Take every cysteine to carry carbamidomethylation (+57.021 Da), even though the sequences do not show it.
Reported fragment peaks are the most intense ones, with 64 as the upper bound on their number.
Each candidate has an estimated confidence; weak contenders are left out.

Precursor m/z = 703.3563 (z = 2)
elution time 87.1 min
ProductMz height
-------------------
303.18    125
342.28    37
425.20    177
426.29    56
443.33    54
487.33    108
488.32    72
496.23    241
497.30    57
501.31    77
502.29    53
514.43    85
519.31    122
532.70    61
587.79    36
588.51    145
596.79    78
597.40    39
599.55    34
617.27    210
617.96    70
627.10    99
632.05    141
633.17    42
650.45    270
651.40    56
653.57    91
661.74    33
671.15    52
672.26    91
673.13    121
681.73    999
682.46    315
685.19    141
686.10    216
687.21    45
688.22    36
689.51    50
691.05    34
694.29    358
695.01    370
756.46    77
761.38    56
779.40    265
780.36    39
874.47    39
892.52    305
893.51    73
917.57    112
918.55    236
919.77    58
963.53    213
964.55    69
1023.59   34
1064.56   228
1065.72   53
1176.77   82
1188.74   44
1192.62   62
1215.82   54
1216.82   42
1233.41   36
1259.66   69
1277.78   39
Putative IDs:
  [Carbamyl]-GIQTALEMTDRK - 90%
PTMs: carbamylation on the N-terminus | Formula: C57H100N18O21S | Monoisotopic mass: 1404.7031 Da | Error: -3.6 ppm | Intensity explained: 43% | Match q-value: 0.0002 | From protein: RsbT co-antagonist protein RsbRA (rsbRA, P42409) | Neutral mass: 1404.698 Da | Residues whose order the peaks leave open: T9-D10
Identified fragments: y2 303.18, b3 342.28, b4-H2O 425.20, b4 443.33, b5-H2O 496.23, y4-H2O 501.31, b5 514.43, y4 519.31, y10²⁺ 596.79, y5 650.45, y5 isotope 651.40, y11²⁺ 653.57, p-H2O²⁺ 694.29, b7 756.46, y6-H2O 761.38, y6 779.40, y6 isotope 780.36, y7-H2O 874.47, y7 892.52, y7 isotope 893.51, y8 963.53, y8 isotope 964.55, y9 1064.56, y9 isotope 1065.72, y10 1192.62, b11 1259.66

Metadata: Species of origin: Bacillus subtilis subsp. subtilis str. 168. The sample: strain: 168 trp+; material: cells; extract: Lys-C digest; method: LTQ Orbitrap Elite, CID. Fragmentation: CID. Fragment m/z values are accurate only to about 0.5.